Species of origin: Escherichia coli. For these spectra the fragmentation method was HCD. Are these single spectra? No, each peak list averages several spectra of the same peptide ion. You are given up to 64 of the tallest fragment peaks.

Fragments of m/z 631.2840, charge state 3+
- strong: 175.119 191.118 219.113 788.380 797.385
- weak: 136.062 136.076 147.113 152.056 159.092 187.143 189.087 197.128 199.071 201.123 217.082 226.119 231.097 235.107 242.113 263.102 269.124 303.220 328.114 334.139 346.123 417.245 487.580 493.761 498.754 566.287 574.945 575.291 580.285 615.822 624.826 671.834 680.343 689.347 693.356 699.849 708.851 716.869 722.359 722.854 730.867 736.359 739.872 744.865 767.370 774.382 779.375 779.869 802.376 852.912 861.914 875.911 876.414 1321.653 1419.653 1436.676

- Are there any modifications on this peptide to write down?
  Yes, the peptide carries phosphorylation on T4.

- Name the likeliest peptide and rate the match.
  AFDT(ph)EVYHRFEIER
Posterior probability: 99%

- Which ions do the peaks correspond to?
  191.118: a2, 788.380: y12-H3PO4^2+, 175.119: y1, 219.113: b2, 730.867: y11-H3PO4^2+, 680.343: y10-H2O^2+, 624.826: y9^2+, 575.291: y8^2+, 861.914: y13-H3PO4^2+, 263.102: internal FD, 615.822: y9-H2O^2+, 136.076: imm Y, 417.245: y3, 334.139: b3, 493.761: y7^2+, 689.347: y10^2+, 566.287: y8-H2O^2+, 693.356: y5, 235.107: internal FD-CO

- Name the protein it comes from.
  3-isopropylmalate dehydrogenase (leuB, P30125), residues 161 to 174.

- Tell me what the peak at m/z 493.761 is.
  At m/z 493.761 the ion is y7^2+, which denotes the last 7 residues (HRFEIER), charge 2+.